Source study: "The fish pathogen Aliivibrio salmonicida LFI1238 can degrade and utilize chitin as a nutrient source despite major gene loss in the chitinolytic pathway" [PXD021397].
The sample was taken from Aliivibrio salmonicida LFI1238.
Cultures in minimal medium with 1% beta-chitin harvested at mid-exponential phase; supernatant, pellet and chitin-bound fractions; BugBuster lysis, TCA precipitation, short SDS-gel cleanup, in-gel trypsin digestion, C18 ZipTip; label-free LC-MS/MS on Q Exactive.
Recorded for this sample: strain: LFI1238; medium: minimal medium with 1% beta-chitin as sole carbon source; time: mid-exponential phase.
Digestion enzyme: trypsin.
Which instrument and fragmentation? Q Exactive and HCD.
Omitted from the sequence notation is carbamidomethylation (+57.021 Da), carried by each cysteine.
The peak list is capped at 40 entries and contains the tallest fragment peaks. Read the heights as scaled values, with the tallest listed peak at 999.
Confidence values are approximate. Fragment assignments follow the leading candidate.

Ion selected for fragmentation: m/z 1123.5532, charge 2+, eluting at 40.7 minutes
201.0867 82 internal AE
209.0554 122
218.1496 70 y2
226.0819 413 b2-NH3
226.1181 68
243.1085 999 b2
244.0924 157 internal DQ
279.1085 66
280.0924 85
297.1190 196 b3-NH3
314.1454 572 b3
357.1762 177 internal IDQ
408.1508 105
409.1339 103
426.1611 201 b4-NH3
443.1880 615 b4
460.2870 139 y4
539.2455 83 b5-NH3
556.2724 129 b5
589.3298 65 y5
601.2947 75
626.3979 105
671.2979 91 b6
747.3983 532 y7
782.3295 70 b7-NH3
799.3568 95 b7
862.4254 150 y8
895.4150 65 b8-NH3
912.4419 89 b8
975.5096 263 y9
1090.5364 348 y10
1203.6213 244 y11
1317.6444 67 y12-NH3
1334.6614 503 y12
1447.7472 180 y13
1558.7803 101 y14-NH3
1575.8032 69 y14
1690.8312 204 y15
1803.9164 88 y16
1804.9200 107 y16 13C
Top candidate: NQAEIDQIMIDLDGTENKAK
Chance of being right: 99%
Theoretical neutral mass: 2245.0896 Da
Backbone bonds with an ion: 15 of 19
Source protein: Enolase (eno, B6EKL8)
Position in protein: 86-105
Measured neutral mass: 2245.092 Da
Residues whose order the peaks leave open: N1-Q2, G14-T15, N17-K18, A19-K20